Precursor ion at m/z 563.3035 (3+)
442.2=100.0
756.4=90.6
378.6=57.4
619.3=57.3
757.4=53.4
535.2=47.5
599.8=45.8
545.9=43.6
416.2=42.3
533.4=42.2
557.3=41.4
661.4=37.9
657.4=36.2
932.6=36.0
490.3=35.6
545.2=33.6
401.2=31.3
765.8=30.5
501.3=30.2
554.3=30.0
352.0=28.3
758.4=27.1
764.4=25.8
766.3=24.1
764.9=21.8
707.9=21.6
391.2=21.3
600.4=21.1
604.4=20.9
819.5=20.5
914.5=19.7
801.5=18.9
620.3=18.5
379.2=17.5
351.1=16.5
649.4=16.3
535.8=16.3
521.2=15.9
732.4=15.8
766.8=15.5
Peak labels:
391.2: y3
490.3: y4
619.3: y5
756.4: y6
378.6: y6^2+
533.4: b2
604.4: b3
732.4: b4
819.5: b5
932.6: b6
535.2: b7^2+
599.8: b8^2+
649.4: b9^2+
801.5: b5-18
914.5: b6-18
557.3: precursor-18^3+
620.3: y5 iso1
Interpretation: [+304.2071]-VEAQSLHEVSER (99%)
Elemental formula: C65[13C]7H119N19[15N]2O25
Mass error: +1.5 ppm
Backbone bonds with an ion: 8 of 11
Protein: Membrane protein (KY5_7422c, A0A291QKT8)
Protein positions: 77-88
Taxon: Streptomyces formicae
Stretches of unproven order: V1-E2, S10-R12

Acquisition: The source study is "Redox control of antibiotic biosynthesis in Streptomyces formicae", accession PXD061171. The sample is from Streptomyces formicae. Recorded for this sample: material: whole-cell biomass; medium: SFM agar; time: 5 days growth. Cleavage enzyme: trypsin. For these measurements the instrument was Orbitrap Eclipse and fragmentation was done by CID. Fragments were measured at unit resolution, so match them within 0.5 m/z.